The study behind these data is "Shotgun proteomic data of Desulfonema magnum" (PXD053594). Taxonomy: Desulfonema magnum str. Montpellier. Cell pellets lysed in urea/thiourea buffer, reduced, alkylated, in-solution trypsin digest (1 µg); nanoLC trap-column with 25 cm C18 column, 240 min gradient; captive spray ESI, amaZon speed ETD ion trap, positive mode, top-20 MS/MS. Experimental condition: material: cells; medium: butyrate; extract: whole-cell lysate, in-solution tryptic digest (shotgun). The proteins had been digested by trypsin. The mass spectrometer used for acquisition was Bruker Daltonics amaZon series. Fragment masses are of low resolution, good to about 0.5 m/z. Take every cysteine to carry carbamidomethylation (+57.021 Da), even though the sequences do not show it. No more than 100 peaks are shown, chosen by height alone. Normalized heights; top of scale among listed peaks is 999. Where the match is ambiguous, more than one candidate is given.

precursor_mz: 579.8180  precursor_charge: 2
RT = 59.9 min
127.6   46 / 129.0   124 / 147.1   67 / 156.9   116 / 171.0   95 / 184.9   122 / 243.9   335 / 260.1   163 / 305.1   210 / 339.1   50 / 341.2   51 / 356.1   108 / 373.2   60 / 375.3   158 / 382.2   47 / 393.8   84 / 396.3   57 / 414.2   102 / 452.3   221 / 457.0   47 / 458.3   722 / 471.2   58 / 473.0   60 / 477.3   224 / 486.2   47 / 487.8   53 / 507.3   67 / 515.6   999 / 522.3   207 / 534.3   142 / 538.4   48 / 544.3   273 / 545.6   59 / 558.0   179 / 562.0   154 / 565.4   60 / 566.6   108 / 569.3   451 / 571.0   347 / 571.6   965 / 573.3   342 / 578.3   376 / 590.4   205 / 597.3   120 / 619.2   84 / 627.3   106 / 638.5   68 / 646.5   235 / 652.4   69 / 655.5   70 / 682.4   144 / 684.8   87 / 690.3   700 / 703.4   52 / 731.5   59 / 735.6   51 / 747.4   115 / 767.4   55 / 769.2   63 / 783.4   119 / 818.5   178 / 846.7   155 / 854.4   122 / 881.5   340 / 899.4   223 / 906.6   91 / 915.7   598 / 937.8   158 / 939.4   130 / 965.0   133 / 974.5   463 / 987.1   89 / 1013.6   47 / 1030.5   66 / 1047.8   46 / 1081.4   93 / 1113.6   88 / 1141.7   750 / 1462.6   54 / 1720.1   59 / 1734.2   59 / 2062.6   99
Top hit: GADPDIITASAK, 99%
Elemental formula: C49H83N13O19
Calculated monoisotopic mass: 1157.5928 Da
Explained intensity: 37%
Cleavages seen: 9 of 11
Protein's organism: Desulfonema magnum
Assigned peaks: [(129.0, "b2"), (147.1, "y1"), (243.9, "b3"), (305.1, "y3"), (341.2, "b4"), (458.3, "y9 2+"), (477.3, "y5"), (515.6, "y10 2+"), (569.3, "b6"), (571.0, "parent-H2O 2+"), (573.3, "y6-NH3"), (590.4, "y6"), (682.4, "b7"), (703.4, "y7"), (783.4, "b8"), (818.5, "y8"), (854.4, "b9"), (915.7, "y9"), (1013.6, "y10-NH3"), (1030.5, "y10")]